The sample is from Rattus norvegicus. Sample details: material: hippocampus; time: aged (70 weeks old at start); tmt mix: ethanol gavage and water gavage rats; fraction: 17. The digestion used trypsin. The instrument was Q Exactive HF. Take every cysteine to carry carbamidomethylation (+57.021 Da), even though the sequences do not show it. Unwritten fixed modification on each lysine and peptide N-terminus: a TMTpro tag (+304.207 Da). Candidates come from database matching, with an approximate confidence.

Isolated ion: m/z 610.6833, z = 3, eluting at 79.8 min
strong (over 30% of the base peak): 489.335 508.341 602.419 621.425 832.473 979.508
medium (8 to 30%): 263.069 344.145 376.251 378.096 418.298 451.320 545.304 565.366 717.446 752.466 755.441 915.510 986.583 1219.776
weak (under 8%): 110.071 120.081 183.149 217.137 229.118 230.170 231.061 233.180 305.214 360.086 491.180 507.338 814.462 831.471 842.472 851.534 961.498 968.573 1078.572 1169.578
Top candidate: AILDDM[Oxidation]VMLGK
Probability correct: 0.99
Modified residues: oxidation on M6
Formula: C68[13C]14H142N14[15N]4O23S2
Share of listed intensity explained: 80%
Cleavages seen: 10 of 10
Source protein: Long-chain-fatty-acid--CoA ligase 6 (Acsl6, P33124)
Residues: 633-643
Observed mass: 1829.028 Da
Marked peaks: internal LD (229.118), internal DD (231.061), internal DM[Oxidation] (263.069), whole tag (305.214), internal LDD (344.145), b1 (376.251), internal DDM[Oxidation] (378.096), y1 (451.320), b2 (489.335), internal LDDM[Oxidation] (491.180), y2 (508.341), b3 (602.419), y3 (621.425), b4 (717.446), y4 (752.466), b5-H2O (814.462), b5 (832.473), y5 (851.534), b6-CH4SO (915.510), b6-H2O (961.498), b6 (979.508), b7 (1078.572)